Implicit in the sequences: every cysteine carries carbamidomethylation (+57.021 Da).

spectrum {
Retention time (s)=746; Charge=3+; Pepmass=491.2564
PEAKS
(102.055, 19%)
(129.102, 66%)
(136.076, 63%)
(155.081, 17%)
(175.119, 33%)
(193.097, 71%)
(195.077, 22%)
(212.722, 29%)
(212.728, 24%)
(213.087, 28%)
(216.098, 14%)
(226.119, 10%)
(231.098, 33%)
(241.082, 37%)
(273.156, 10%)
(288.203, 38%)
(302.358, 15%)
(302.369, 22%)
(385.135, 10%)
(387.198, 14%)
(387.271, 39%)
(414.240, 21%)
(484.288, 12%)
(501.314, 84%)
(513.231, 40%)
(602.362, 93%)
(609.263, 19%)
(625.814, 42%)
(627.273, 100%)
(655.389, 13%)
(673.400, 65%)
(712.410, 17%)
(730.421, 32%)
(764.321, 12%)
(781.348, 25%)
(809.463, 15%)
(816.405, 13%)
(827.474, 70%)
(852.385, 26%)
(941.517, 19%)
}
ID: EEGSKNPGATNVLR (99%)
Chemical formula: C60H102N20O23
Precursor error: +3.2 ppm
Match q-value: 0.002
Organism: Legionella pneumophila
Neutral mass: 1470.747 Da
Order not shown by the fragments: E1-K5
Marked peaks:
102.055: a1
155.081: int PG
175.119: y1
216.098: int TN
226.119: int PGA
231.098: a2
241.082: b2-H2O
273.156: int GSK
288.203: y2
385.135: b4-H2O
387.198: int GSKN
387.271: y3
414.240: y8++
484.288: y4-NH3
501.314: y4
513.231: b5-H2O
602.362: y5
627.273: b6-H2O
655.389: y6-H2O
673.400: y6
712.410: y7-H2O
730.421: y7
781.348: b8-H2O
809.463: y8-H2O
827.474: y8
852.385: b9-H2O
941.517: y9

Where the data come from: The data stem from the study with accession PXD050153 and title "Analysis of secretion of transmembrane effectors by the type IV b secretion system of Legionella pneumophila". Sample from Legionella pneumophila. Enzyme used for proteolysis: trypsin. The instrument in this experiment was Q Exactive; ions were fragmented by HCD.